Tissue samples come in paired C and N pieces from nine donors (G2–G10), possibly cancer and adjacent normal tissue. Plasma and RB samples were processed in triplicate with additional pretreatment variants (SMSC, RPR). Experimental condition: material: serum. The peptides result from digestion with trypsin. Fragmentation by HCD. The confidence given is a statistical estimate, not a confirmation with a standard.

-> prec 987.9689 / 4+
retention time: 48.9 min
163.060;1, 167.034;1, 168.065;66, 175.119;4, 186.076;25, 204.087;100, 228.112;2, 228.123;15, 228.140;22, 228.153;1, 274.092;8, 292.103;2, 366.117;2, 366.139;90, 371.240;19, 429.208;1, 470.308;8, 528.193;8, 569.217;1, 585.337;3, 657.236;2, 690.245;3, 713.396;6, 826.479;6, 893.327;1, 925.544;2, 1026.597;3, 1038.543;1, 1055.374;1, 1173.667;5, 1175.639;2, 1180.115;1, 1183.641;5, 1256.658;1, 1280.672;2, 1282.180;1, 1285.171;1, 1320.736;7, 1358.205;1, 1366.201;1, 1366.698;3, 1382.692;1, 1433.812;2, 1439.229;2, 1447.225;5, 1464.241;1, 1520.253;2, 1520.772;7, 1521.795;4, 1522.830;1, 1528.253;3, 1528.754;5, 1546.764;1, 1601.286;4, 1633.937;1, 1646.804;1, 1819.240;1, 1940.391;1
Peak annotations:
175.12: y1 +R
371.24: y3 +PV
470.31: y4 +V
585.34: y5 +D
713.40: y6 +Q
826.48: y7 +L
925.54: y8 +V
1026.60: y9 +T
1173.67: y10 +F
1320.74: y11 +F
1433.81: y12 +L
1633.94: y14 +LS
429.21: b4
168.07: ox HexNAc-2H2O
186.08: ox HexNAc-H2O
204.09: ox HexNAc
366.14: ox HexHexNAc
528.19: ox Hex2HexNAc
1183.64: Y1++
1285.17: Y2++
1366.20: Y3++
1447.23: Y4++
1528.25: Y5++
1366.70: Y3++ isotope
1528.75: Y5++ isotope
Plausible peptides:
* VSNQTLSLFFTVLQDVPVR with an N-glycan of about 1785 Da, composition not settled, taking the precursor as the M+1 isotope peak, probability 0.90
Neutral mass: 3947.846 Da